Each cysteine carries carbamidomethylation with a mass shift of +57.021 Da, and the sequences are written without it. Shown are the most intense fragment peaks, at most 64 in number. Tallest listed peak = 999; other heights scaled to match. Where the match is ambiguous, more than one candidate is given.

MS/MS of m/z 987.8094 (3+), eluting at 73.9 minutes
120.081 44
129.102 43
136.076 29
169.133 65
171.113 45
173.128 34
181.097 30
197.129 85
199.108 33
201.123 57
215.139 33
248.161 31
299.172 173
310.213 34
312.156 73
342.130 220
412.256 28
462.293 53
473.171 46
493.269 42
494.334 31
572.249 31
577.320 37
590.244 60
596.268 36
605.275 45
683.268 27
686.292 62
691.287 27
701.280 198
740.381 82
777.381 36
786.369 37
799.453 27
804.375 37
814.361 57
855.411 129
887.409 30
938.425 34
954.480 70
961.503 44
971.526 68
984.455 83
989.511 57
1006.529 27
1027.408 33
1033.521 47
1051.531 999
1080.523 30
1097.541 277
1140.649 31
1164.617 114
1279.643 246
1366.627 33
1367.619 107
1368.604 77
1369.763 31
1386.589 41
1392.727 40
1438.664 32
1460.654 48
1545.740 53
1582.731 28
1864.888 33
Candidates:
  AVQIGGPSGGCLPEDMLDLPVDYDTLTK, very strong
Formula: C128H205N31O45S2
Calculated monoisotopic mass: 2960.4147 Da
Error: -2.8 ppm
Intensity explained: 71%
Bond coverage: 16 of 27
Precursor neutral mass: 2960.406 Da
Residues whose order the peaks leave open: A1-V2, G5-C11, P13-D15, T25-L26, T27-K28
Fragment assignments:
y1-H2O: 129.102
imm. Y: 136.076
int(PV-CO): 169.133
b2: 171.113
int(PV): 197.129
int(TL): 215.139
y2: 248.161
b3: 299.172
int(LPV): 310.213
int(PVD): 312.156
int(PED): 342.130
b4: 412.256
y4: 462.293
int(PEDM): 473.171
int(PSGGCL): 572.249
y5: 577.320
int(PVDYD): 590.244
int(PEDMLD): 701.280
y6: 740.381
y7: 855.411
y8: 954.480
b11: 984.455
y9-H2O: 1033.521
y9: 1051.531
b12-NH3: 1080.523
b12: 1097.541
y10: 1164.617
y11: 1279.643
y12: 1392.727
b15: 1438.664
y16: 1864.888

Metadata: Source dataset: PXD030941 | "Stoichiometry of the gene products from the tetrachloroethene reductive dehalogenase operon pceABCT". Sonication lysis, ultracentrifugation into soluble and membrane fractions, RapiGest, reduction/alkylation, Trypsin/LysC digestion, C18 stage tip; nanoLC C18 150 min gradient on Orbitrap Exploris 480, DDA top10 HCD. Digestion was done with trypsin. Acquisition instrument: Orbitrap Exploris 480.